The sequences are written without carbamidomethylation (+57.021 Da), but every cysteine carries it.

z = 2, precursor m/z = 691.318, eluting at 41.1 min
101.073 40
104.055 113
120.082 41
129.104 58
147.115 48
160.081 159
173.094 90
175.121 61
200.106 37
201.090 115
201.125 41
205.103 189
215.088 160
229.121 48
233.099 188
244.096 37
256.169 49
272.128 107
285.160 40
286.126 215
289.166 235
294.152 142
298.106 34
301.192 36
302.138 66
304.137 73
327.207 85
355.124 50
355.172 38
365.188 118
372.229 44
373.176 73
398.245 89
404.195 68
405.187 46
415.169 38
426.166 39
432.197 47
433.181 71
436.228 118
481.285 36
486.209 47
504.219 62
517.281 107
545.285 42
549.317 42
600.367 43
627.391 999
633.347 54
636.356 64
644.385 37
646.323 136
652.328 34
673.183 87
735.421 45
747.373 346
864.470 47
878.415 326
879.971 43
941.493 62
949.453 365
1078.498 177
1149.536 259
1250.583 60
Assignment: MTAEAMTELDNR
How sure: very high
Lower-ranked matches: none close
Modifications: none | Elemental formula: C54H92N16O22S2 | Calculated mass: 1380.6014 Da | Bond coverage: 11 of 11 | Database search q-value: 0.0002
Explained peaks:
101.073 40 none
104.055 113 immonium M
120.082 41 none
129.104 58 none
147.115 48 none
160.081 159 none
173.094 90 internal TA
175.121 61 y1
200.106 37 none
201.090 115 internal AE
201.125 41 internal LD-CO
205.103 189 a2
215.088 160 b2-H2O
229.121 48 internal LD
233.099 188 b2
244.096 37 none
256.169 49 none
272.128 107 internal AEA
285.160 40 none
286.126 215 b3-H2O
289.166 235 y2
294.152 142 none
298.106 34 none
301.192 36 none
302.138 66 internal TAE
304.137 73 b3
327.207 85 none
355.124 50 none
355.172 38 none
365.188 118 y6-H2O^2
372.229 44 none
373.176 73 internal TAEA
398.245 89 none
404.195 68 y3
405.187 46 a4
415.169 38 b4-H2O
426.166 39 none
432.197 47 none
433.181 71 b4
436.228 118 none
481.285 36 none
486.209 47 b5-H2O
504.219 62 b5
517.281 107 y4
545.285 42 none
549.317 42 none
600.367 43 none
627.391 999 none
633.347 54 none
636.356 64 none
644.385 37 none
646.323 136 y5
652.328 34 none
673.183 87 none
735.421 45 none
747.373 346 y6
864.470 47 none
878.415 326 y7
879.971 43 none
941.493 62 none
949.453 365 y8
1078.498 177 y9
1149.536 259 y10
1250.583 60 y11

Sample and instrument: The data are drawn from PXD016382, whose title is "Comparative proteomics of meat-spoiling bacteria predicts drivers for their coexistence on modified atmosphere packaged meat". Sample details: material: bacterial cells; medium: meat simulation medium; time: exponential growth phase. The sample was digested using trypsin. The fragmentation method was HCD, and the measurements were made on Q Exactive HF-X.